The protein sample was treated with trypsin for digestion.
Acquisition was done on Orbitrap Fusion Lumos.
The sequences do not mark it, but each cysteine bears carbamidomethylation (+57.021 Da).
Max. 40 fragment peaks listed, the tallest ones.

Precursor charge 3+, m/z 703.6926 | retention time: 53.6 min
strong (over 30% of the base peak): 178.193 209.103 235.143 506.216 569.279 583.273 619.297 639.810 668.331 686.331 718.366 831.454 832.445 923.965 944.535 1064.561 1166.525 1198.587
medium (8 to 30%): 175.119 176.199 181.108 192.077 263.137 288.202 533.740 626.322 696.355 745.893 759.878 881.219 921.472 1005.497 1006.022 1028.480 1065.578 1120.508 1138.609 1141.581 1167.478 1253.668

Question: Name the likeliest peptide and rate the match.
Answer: VYGTVAHQDGHLLVLGGCGR, 99%

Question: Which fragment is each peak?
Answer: y6 = 619.297, y5 = 506.216, y7 = 718.366, y8 = 831.454, a2 = 235.143, y10-17 = 1064.561, y18(2+) = 923.965, int AH = 209.103, b11(2+) = 583.273, y9 = 944.535, b12(2+) = 639.810, b10 = 1028.480, b13(2+) = 696.355, b2 = 263.137, y1 = 175.119, y19(2+) = 1005.497, b14(2+) = 745.893, int AH-28 = 181.108, y14(2+) = 759.878, y11 = 1138.609